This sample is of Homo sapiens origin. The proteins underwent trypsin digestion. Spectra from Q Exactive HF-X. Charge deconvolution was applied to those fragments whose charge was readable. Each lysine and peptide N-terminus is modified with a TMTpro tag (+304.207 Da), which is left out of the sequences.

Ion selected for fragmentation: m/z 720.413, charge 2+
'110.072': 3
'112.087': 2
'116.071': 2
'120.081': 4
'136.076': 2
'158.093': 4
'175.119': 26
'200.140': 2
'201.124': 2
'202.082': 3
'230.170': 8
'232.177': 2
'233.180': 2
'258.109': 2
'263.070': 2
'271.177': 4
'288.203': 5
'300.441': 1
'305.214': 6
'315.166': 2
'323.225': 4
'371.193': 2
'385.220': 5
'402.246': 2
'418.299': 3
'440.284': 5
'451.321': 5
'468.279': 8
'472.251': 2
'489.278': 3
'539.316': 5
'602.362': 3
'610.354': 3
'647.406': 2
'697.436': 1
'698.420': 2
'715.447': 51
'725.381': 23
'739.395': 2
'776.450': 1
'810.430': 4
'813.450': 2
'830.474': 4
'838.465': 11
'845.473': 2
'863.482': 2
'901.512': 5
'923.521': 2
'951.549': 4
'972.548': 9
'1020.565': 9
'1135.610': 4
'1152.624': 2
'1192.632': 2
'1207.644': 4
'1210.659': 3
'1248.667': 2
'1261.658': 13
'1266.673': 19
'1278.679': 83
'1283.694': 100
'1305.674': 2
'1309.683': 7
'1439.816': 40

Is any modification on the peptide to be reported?
Modifications to report: none.

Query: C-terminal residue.
The residue is arginine (R).

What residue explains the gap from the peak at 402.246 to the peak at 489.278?
They sit 87.032 apart, and that matches serine (S) (residue mass 87.032).

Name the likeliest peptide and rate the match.
YAADLLSNIR (0.99)

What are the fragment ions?
112.087 is immonium R-NH3, 136.076 is immonium Y, 158.093 is y1-NH3, 175.119 is y1, 258.109 is internal-AAD, 271.177 is y2-NH3, 288.203 is y2, 305.214 is tag ion, 315.166 is internal-LSN, 371.193 is internal-AADL, 385.220 is y3-NH3, 402.246 is y3, 440.284 is a1, 468.279 is b1, 472.251 is y4-NH3, 489.278 is y4, 539.316 is b2, 602.362 is y5, 610.354 is b3, 697.436 is y6-H2O, 698.420 is y6-NH3, 715.447 is y6, 725.381 is b4, 813.450 is y7-NH3, 830.474 is y7, 838.465 is b5, 901.512 is y8, 951.549 is b6, 972.548 is y9, 1020.565 is b7-H2O, 1152.624 is b8, 1439.816 is precursor